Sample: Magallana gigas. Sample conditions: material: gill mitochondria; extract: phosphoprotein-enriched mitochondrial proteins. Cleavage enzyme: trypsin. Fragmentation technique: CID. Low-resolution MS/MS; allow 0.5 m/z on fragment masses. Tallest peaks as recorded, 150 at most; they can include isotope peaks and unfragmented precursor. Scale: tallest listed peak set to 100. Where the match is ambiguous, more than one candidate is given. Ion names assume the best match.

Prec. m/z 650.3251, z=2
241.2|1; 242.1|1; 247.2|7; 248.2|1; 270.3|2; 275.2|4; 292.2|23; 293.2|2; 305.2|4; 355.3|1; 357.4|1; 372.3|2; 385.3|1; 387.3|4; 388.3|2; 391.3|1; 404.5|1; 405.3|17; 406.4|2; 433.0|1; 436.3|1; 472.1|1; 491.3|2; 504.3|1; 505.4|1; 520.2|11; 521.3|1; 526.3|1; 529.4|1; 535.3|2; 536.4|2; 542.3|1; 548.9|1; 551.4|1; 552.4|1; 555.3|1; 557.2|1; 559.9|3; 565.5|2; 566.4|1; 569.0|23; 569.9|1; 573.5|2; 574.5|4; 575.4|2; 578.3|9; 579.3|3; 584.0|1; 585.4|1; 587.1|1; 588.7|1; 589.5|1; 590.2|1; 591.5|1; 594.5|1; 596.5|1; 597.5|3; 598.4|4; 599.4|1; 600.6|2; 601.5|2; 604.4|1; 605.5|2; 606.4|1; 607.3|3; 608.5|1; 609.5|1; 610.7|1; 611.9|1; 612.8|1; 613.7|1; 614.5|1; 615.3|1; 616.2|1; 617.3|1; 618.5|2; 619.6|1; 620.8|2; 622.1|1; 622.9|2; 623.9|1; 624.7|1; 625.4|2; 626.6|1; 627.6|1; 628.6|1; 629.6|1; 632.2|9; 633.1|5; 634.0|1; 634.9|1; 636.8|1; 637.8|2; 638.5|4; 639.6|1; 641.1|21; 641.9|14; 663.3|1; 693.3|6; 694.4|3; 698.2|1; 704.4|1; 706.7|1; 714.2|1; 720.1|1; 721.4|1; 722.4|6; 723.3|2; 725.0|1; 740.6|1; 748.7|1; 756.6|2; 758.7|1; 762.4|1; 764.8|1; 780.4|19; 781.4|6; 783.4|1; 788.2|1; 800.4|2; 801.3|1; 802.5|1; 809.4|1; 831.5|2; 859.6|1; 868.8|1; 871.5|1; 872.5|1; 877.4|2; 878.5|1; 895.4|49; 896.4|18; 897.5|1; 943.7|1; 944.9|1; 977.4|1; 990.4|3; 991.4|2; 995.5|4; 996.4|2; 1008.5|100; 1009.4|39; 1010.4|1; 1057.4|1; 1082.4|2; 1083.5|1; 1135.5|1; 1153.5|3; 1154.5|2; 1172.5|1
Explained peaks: 305.2 [y3] | 578.3 [y6] | 693.3 [y7] | 780.4 [y8] | 895.4 [y9] | 1008.5 [y10] | 569.0 [y11++] | 292.2 [b2] | 405.3 [b3] | 520.2 [b4] | 607.3 [b5] | 722.4 [b6] | 995.5 [b9] | 1153.5 [b11] | 990.4 [y10-H2O] | 275.2 [b2-NH3] | 641.1 [precursor-H2O++] | 406.4 [b3 13C] | 521.3 [b4 13C] | 608.5 [b5 13C] | 723.3 [b6 13C] | 991.4 [y10-H2O 13C] | 996.4 [b9 13C] | 1009.4 [y10 13C] | 1154.5 [b11 13C]
Putative IDs:
* YKIDSDSSVSAK [near certain, 99%]
Formula: C55H90N14O22 | Mass error: +0.2 ppm | Bond coverage: 8 of 11 | Neutral mass: 1298.636 Da